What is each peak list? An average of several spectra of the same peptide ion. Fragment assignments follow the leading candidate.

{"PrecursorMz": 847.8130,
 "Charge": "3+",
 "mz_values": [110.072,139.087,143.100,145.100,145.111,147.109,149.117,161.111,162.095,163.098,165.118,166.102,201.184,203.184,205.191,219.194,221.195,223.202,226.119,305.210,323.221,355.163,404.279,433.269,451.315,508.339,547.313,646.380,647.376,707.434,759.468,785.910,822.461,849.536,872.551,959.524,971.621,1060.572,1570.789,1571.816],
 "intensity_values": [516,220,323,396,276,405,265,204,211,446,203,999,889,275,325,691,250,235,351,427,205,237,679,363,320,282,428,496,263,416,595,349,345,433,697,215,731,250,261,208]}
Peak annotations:
451.315: y1 +K[iTRAQ8plex]
508.339: y2 +G
707.434: y4 +AQ
822.461: y5 +N[Deamidated]
959.524: y6 +H
1060.572: y7 +T
1570.789: y12
785.910: y12++
433.269: b1 +[iTRAQ8plex]-Q
547.313: b2 +N
646.380: b3 +V
759.468: b4 +L
872.551: b5 +L
971.621: b6 +V
355.163: int(PQE)
110.072: imm. H
305.210: intact tag
647.376: b3 isotope
1571.816: y12 isotope
Sequence: [iTRAQ8plex]-QNVLLVPQEGVTHN[Deamidated]AQGK[iTRAQ8plex]
Assignment confidence: 99%
Modifications: an iTRAQ 8-plex tag on the N-terminus, deamidation on N14 and an iTRAQ 8-plex tag on K18 | Formula: C97[13C]14H185N31[15N]2O34 | Calculated monoisotopic mass: 2540.4172 Da | Intensity explained: 47% | Backbone bonds with an ion: 12 of 17 | Protein match: Multidrug resistance protein MdtE (mdtE, P37636) | Species: Escherichia coli | Order taken from the database: P7-V11, A15-Q16

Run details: Derived from Escherichia coli. Precursor fragmentation: HCD.